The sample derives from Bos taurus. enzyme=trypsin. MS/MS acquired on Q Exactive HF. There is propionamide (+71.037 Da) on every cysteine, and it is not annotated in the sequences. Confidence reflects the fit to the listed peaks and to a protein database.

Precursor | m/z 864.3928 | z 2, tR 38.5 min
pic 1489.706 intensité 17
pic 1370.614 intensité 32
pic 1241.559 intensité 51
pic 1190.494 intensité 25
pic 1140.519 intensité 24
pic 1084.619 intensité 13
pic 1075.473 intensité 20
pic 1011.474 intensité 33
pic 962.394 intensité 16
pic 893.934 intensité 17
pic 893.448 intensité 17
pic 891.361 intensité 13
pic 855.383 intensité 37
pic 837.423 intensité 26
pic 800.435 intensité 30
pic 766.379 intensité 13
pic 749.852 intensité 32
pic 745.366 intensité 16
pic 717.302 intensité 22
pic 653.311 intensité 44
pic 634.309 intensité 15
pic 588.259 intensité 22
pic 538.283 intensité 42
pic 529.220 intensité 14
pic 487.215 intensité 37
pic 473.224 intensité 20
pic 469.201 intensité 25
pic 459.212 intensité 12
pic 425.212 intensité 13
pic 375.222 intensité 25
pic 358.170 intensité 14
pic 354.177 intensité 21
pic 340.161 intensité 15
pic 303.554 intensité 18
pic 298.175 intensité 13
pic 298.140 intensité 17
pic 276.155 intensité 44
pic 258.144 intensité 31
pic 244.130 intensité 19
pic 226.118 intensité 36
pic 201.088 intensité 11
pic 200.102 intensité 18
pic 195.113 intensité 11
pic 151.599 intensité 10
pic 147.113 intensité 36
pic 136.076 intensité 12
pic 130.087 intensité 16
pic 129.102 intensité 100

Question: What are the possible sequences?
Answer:
- GGDKETECAIDYVEK: firm, 99%

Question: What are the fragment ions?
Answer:
147.113	y1
276.155	y2
375.222	y3
538.283	y4
653.311	y5
837.423	y7
1011.474	y8
1140.519	y9
1241.559	y10
1370.614	y11
749.852	y12^2
358.170	b4
487.215	b5
588.259	b6
717.302	b7
891.361	b8
962.394	b9
1075.473	b10
1190.494	b11
129.102	y1-H2O
130.087	y1-NH3
258.144	y2-H2O
340.161	b4-H2O
469.201	b5-H2O
855.383	prec-H2O^2
244.130	internal DK
136.076	imm Y